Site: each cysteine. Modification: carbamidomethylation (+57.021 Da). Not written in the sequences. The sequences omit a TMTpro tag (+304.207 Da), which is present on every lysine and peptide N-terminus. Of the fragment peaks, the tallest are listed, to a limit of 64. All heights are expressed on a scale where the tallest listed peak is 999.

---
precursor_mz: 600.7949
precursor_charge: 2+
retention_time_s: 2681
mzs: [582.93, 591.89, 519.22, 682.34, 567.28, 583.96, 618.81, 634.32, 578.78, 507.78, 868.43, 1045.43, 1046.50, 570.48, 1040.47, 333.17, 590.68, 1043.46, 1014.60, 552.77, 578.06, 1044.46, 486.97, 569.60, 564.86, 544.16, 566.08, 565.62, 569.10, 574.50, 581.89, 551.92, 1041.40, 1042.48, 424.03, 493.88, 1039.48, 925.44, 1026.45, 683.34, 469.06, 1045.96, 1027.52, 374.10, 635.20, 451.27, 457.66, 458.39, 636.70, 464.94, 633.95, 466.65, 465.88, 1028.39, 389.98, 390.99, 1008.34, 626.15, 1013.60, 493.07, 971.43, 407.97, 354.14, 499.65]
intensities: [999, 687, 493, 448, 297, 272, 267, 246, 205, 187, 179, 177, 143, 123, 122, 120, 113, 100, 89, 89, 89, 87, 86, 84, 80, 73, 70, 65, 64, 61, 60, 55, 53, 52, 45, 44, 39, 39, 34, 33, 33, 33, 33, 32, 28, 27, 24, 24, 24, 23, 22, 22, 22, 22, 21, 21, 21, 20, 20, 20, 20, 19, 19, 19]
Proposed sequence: FDDGEGTR - 99%
PTMs: only the fixed ones | Monoisotopic mass: 1199.5743 Da | Share of listed intensity explained: 36% | Backbone bonds with an ion: 5 of 7 | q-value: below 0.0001 | Species: Streptomyces formicae | Observed mass: 1199.575 Da
Assignments: 333.17 y3, 519.22 y5, 634.32 y6, 567.28 b2, 682.34 b3, 868.43 b5, 925.44 b6, 1026.45 b7, 591.89 prec-H2O^2, 635.20 y6 13C, 683.34 b3 13C

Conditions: Taxonomy: Streptomyces formicae. Sample conditions: material: whole-cell biomass; medium: SFM agar; time: 5 days growth. Proteins were digested with trypsin. The peptide ions were fragmented by CID; the mass spectrometer was Orbitrap Eclipse. Fragment m/z values are accurate only to about 0.5.